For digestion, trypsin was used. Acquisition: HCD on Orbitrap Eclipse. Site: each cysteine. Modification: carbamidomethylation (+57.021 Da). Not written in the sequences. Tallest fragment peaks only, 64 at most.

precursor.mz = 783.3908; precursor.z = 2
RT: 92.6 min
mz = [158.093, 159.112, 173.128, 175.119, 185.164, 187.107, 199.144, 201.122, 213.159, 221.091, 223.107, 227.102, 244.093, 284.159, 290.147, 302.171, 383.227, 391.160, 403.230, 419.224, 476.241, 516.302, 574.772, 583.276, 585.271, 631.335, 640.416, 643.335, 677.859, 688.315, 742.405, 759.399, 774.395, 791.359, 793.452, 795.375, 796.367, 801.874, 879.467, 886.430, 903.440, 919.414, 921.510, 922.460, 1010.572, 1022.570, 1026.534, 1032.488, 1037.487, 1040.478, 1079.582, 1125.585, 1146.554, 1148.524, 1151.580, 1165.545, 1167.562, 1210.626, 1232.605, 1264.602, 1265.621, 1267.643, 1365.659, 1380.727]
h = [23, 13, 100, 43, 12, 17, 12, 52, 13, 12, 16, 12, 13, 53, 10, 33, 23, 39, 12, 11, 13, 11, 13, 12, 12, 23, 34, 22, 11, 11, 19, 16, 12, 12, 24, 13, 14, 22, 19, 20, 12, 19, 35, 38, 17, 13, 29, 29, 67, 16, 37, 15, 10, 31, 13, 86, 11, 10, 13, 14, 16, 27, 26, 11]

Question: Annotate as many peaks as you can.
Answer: y1 +R (175.119); y2 +D (290.147); y3 +I (403.230); y5 +DL (631.335); y6 +Q (759.399); y7 +Y (922.460); y8 +D (1037.487); y9 +Q (1165.545); y9^2+ (583.276); y10 +V (1264.602); y11 +T (1365.659); b2 +SL (201.122); b3 +T (302.171); y1-17 (158.093); y9-17 (1148.524); b3-18 (284.159); b4-18 (383.227); a2 (173.128); parent-18^2+ (774.395); internal-QD (244.093)

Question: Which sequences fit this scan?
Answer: SLTVQDYQDLIDR
Posterior probability: 0.99

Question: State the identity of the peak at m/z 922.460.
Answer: m/z 922.460 is y7: the last 7 residues (YQDLIDR), charge 1+.

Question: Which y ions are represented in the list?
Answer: y1, y2, y3, y5, y6, y7, y8, y9, y10 and y11.

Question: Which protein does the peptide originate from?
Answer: Arginyl-tRNA--protein transferase 1 (Ate1, A0A8C2MA08), residues 41 to 53.